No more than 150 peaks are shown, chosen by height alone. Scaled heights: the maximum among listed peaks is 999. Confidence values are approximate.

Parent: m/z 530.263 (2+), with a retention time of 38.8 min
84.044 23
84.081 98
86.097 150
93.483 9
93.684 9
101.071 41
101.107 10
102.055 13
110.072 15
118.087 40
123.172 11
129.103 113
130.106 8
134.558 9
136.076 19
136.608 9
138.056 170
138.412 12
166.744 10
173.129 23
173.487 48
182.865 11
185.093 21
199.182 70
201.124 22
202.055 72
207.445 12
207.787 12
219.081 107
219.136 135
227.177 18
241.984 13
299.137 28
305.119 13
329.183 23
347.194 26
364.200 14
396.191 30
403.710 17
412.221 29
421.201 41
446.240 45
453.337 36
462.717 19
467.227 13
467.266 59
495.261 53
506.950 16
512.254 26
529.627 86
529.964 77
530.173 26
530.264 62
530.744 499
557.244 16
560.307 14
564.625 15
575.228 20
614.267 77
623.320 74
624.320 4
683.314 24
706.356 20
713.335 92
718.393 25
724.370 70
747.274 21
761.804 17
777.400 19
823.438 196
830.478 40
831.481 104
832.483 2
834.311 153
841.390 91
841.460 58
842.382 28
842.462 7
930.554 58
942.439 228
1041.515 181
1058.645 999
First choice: AM(+15.99)PPSGGVQTV
Est. probability: 99%
Modified residues: oxidation on M2
Molecular formula: C44H74N12O16S
Backbone bonds with an ion: 7 of 10
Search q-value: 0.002
Protein's organism: Homo sapiens
Residues the ladder does not order: A1-M2, P3-S5
Fragment annotation:
* 84.044 = Imm-Q-NH3
* 101.071 = Imm-Q
* 118.087 = y1
* 201.124 = y2-H2O
* 219.081 = b2
* 219.136 = y2
* 299.137 = int(PSGG)
* 329.183 = y3-H2O
* 347.194 = y3
* 396.191 = int(PPSGG)
* 495.261 = int(PPSGGV)
* 530.264 = p^2
* 557.244 = b6
* 560.307 = y6
* 614.267 = b7
* 713.335 = b8
* 823.438 = y9-H2O
* 841.390 = b9
* 841.460 = y9
* 842.462 = y9+i
* 942.439 = b10

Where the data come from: The sample material stems from Homo sapiens. Experimental condition: run type: fraction series; strain: SK-N-MC expressing HLA-A*02:01; material: cells; health: Ewing sarcoma; treatment: untreated; extract: HLA class I peptides (bb7.2 immunoprecipitation); fraction: 5. The spectra come from peptides that were not subjected to protease digestion. The mass spectrometer used for acquisition was Orbitrap Fusion.